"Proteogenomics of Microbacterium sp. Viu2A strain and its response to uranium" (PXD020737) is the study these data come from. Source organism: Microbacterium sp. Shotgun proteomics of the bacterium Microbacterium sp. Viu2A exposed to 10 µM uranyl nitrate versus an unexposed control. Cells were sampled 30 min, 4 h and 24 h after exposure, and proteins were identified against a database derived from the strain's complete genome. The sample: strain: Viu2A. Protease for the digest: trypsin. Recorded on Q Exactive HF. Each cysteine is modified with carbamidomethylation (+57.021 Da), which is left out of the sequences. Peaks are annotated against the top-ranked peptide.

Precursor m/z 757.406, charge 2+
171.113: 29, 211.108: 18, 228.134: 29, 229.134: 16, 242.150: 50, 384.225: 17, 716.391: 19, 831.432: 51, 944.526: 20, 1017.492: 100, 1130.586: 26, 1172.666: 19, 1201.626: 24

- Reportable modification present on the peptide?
  No, none.

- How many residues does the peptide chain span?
  The peptide has 14 residues.

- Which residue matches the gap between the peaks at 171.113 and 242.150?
  Peak-to-peak difference 71.037; matches alanine (A), residue mass 71.037.

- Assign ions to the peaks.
  1017.492 y8
831.432 y7
242.150 b3
171.113 b2
1130.586 y9
1201.626 y10
716.391 y6
384.225 b5

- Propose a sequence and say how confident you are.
  AVAAAIWDVIAEER (secure)